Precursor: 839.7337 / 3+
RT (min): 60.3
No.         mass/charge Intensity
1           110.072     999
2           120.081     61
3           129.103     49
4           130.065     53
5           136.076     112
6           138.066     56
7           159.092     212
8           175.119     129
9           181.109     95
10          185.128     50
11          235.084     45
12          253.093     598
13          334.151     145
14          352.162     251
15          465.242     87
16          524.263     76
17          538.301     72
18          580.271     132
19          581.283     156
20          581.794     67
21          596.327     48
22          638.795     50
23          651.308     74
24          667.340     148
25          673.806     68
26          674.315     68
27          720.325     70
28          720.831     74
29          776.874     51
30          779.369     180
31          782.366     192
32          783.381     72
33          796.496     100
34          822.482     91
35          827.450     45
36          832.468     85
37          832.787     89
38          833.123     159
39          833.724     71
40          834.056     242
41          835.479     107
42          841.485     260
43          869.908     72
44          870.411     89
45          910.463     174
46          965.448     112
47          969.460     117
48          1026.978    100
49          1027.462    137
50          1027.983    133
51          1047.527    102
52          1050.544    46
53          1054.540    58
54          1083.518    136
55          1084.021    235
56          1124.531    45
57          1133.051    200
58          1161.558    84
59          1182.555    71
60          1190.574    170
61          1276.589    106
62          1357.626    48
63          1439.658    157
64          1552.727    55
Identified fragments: 175.119 -> y1 | 538.301 -> y4 | 667.340 -> y5 | 782.366 -> y6 | 910.463 -> y7 | 1047.527 -> y8 | 524.263 -> y8 2+ | 1161.558 -> y9 | 581.283 -> y9 2+ | 1276.589 -> y10 | 638.795 -> y10 2+ | 1439.658 -> y11 | 720.325 -> y11 2+ | 1552.727 -> y12 | 776.874 -> y12 2+ | 869.908 -> y13 2+ | 969.460 -> y15 2+ | 1026.978 -> y16 2+ | 1083.518 -> y17 2+ | 1133.051 -> y18 2+ | 1190.574 -> y19 2+ | 253.093 -> b2 | 352.162 -> b3 | 465.242 -> b4 | 580.271 -> b5 | 651.308 -> b6 | 779.369 -> b7 | 965.448 -> b8 | 1124.531 -> y18-NH3 2+ | 235.084 -> b2-H2O | 334.151 -> b3-H2O | 833.724 -> p-H2O 3+ | 834.056 -> p-NH3 3+ | 110.072 -> imm(H) | 136.076 -> imm(Y) | 159.092 -> imm(W) | 720.831 -> y11 2+ isotope | 870.411 -> y13 2+ isotope | 1084.021 -> y17 2+ isotope
ID: HDVLDAQWLYDNHKDESYLR (confidence 99%)
Calculated monoisotopic mass: 2516.1721 Da; Precursor mass error: +2.9 ppm; Taxon: Homo sapiens; Stretches of unproven order: S17-L19

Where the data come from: Sample species: Homo sapiens. Sample conditions: extract: whole proteome; method: triplex SILAC (light/medium/heavy), basic reversed-phase fractionation, Q Exactive; silac mix: light DMSO, medium lenalidomide 1 uM, heavy lenalidomide 10 uM; fraction: 04. The experiment used HCD for fragmentation.